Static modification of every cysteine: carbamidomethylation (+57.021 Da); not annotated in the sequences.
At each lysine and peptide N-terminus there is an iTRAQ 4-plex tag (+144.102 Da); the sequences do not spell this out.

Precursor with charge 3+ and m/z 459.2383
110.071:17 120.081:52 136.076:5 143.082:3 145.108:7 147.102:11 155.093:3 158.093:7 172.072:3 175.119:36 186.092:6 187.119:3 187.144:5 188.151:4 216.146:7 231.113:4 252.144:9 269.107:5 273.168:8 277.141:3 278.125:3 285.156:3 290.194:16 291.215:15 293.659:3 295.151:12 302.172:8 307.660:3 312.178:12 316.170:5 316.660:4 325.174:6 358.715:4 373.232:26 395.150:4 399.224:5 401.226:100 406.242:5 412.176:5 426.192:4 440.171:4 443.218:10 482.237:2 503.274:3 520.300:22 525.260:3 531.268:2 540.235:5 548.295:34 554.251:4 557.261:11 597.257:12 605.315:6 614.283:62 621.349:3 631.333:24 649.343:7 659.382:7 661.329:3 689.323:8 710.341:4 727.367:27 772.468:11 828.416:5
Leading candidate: AGQFTLGNMHR
Match confidence: 99%
Alternatives: none
Modified residues: only the fixed ones
Molecular formula: C56[13C]3H94N19[15N]O16S
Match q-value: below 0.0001
Observed mass: 1374.693 Da
Residues whose order the peaks leave open: none
Peak annotations:
110.071,imm(H)
120.081,imm(F)
145.108,whole tag
158.093,y1-NH3
172.072,internal GN
175.119,y1
188.151,a1
216.146,b1
269.107,internal MH
273.168,b2
285.156,internal LGN
295.151,y2-NH3
312.178,y2
373.232,a3
401.226,b3
426.192,y3-NH3
440.171,internal GNMH
443.218,y3
520.300,a4
531.268,b4-NH3
540.235,y4-NH3
548.295,b4
557.261,y4
597.257,y5-NH3
614.283,y5
621.349,a5
631.333,b5-H2O
649.343,b5
710.341,y6-NH3
727.367,y6
828.416,y7

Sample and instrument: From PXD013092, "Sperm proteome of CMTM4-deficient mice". Taxonomy: Mus musculus. The digest was prepared with trypsin. The instrument used was Q Exactive.